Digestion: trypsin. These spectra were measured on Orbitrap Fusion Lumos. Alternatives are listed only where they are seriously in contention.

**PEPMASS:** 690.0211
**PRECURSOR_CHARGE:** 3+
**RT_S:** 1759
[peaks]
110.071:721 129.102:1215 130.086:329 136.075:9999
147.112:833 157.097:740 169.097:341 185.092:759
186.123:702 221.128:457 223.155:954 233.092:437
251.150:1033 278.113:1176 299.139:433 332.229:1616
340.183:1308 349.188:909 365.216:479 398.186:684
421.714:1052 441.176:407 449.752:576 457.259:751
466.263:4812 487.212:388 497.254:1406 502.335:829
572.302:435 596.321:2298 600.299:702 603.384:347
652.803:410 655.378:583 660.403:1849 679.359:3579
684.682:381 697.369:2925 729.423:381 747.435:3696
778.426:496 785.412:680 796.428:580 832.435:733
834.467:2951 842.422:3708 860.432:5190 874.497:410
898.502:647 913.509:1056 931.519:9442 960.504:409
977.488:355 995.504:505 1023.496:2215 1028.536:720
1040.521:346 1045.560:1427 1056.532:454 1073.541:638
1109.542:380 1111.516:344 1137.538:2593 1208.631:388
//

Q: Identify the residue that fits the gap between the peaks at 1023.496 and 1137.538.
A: Subtraction gives 114.042, which matches the residue mass of asparagine (N) (114.043).

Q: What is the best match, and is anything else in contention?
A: HIM[Oxidation]VVTYYNPSSGTGIK[Carbamidomethyl]K
How sure: probable, 90%
Alternatives: n/a

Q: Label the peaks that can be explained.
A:
Y immonium 136.075
y9 931.519
b7 860.432
y9++ 466.263
b7-H2O 842.422
y7 747.435
b6-H2O 679.359
y8 834.467
b6 697.369
b9 1137.538
b5 596.321
b8 1023.496
y6 660.403
y2 332.229
y10 1045.560
b4 497.254
b6-H2O++ 340.183
y1-H2O 129.102
int(YN) 278.113
y9-H2O 913.509
b7-H2O++ 421.714
b2 251.150
a2 223.155
b6++ 349.188
y1 147.112
y4 502.335
int(PS) 185.092
y9-H2O++ 457.259
int(PS-CO) 157.097
a7 832.435
H immonium 110.071
y10-NH3 1028.536
b3 398.186
b9-CH4SO 1073.541
a8 995.504
y7-H2O++ 365.216
b11-NH3++ 652.803
int(YYN) 441.176
y11 1208.631
int(PSSGTG) 487.212
y7-H2O 729.423
a9 1109.542
y5 603.384
y1-NH3 130.086